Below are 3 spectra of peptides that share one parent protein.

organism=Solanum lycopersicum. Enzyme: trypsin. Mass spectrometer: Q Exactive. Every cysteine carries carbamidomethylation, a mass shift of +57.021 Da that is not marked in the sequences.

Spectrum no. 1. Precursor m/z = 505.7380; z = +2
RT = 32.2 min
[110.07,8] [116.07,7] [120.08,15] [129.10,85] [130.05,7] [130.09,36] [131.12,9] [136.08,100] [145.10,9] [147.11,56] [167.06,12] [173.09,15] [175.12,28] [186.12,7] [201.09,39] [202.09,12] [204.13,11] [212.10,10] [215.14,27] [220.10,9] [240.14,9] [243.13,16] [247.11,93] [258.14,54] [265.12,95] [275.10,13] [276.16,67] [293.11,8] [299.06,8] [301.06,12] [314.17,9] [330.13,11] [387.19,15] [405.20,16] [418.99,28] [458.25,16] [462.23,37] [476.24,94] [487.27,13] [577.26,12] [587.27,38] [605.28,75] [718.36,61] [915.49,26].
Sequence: EYLEAEEK, high, 99%
Interpreted peaks:
mz,ion
136.08,immonium Y
265.12,a2
476.24,y4
129.10,y1-H2O
605.28,y5
276.16,y2
718.36,y6
147.11,y1
258.14,y2-H2O
201.09,int EA
587.27,y5-H2O
130.09,y1-NH3
215.14,int LE-CO
243.13,int LE
405.20,y3
387.19,y3-H2O
173.09,int EA-CO
275.10,b2-H2O
330.13,int EAE
314.17,int LEA
293.11,b2

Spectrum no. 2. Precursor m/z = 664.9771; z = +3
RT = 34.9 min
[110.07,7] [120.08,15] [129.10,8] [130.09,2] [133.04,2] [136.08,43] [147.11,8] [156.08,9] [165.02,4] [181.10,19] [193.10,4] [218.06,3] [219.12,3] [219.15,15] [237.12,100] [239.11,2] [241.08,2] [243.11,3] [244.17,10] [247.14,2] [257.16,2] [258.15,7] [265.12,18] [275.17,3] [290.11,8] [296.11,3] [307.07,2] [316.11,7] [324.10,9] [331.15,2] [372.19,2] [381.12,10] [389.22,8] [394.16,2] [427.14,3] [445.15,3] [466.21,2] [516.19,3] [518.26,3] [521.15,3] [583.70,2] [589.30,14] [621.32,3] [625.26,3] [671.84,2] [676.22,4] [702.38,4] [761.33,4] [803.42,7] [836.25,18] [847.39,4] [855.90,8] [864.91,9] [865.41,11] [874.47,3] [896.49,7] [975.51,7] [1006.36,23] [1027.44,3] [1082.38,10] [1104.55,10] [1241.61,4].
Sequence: TYEEQTHETATLAENQK, high, 99%
Interpreted peaks:
mz,ion
237.12,a2
136.08,immonium Y
265.12,b2
589.30,y5
865.41,y15^2+i
1104.55,y10
864.91,y15^2
855.90,y15-H2O^2
129.10,y1-H2O
147.11,y1
389.22,y3
258.15,y2-NH3
975.51,y9
803.42,y7
110.07,immonium H
702.38,y6
1241.61,y11
518.26,y4
621.32,y11^2
275.17,y2
874.47,y8
243.11,int NQ
671.84,y12^2
257.16,y2-H2O
372.19,y3-NH3
394.16,b3
130.09,y1-NH3

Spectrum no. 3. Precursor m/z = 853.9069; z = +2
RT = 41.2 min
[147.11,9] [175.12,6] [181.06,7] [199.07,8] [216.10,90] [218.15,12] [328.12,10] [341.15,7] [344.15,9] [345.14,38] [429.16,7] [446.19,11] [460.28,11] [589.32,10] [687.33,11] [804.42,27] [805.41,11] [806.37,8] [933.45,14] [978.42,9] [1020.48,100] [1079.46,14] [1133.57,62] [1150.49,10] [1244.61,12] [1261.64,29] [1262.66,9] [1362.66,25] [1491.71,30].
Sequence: SQETQLSESQEELAK, high, 99%
Interpreted peaks:
mz,ion
1020.48,y9
216.10,b2
1133.57,y10
345.14,b3
1491.71,y13
1261.64,y11
804.42,y7
1362.66,y12
933.45,y8
1244.61,y11-NH3
218.15,y2
460.28,y4
687.33,b6
446.19,b4
589.32,y5
328.12,b3-NH3
147.11,y1
199.07,b2-NH3
429.16,b4-NH3

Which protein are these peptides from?
WIT1/2 N-terminal helical bundle domain-containing protein (LOC101256605, A0A3Q7I6K7).